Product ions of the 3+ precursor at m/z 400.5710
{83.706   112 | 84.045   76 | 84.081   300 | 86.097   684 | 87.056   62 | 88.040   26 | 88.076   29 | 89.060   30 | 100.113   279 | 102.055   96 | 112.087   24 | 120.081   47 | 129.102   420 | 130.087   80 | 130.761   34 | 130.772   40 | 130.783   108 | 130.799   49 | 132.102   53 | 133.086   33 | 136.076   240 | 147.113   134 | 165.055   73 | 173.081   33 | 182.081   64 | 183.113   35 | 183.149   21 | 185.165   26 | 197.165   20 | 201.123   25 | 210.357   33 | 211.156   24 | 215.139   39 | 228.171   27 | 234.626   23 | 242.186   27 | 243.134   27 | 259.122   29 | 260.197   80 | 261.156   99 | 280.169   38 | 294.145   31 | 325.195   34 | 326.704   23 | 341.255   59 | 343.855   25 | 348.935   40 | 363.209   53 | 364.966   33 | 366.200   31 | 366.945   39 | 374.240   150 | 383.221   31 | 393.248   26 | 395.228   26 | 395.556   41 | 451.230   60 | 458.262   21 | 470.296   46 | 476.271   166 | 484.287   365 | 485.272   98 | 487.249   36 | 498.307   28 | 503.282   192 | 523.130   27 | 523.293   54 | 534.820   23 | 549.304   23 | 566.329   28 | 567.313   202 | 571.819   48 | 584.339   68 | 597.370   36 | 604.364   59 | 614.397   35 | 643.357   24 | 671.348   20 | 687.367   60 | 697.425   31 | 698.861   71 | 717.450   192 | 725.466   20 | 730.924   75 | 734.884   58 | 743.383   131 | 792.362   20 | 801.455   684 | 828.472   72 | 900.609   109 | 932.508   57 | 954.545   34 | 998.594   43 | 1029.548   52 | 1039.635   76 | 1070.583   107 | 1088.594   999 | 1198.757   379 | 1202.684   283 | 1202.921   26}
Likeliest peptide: KVLENIELNK [0.99]
Monoisotopic mass: 1198.6921 Da
Explained intensity: 30%
Bonds covered: 8 of 9
Source protein: Eukaryotic translation initiation factor 3 subunit L (EIF3L, Q9Y262)
Residues: 292-301
Taxon: Homo sapiens
Order not fixed by the main ion series: K1-V2
Assignments:
E-H2O immonium	84.045
K-NH3 immonium	84.081
L/I immonium	86.097
N immonium	87.056
E immonium	102.055
y1-H2O	129.102
y1-NH3	130.087
y1	147.113
b2	228.171
y2	261.156
b3	341.255
y3	374.240
b4	470.296
y4-H2O	485.272
y4	503.282
b5-H2O	566.329
b5-NH3	567.313
b5	584.339
b6	697.425

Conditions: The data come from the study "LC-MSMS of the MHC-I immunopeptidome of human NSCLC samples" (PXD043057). The biological material was derived from Homo sapiens. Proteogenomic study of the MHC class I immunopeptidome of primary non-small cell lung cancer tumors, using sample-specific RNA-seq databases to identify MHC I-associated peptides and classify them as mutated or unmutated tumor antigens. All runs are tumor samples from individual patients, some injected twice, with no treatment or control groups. Sample details: material: lung tumor tissue; clinical group: non-small cell lung carcinoma; extract: MHC class I immunoprecipitation (W6/32), eluted peptides. Prep note: protease digestion skipped. The mass spectrometer used for acquisition was orbitrap.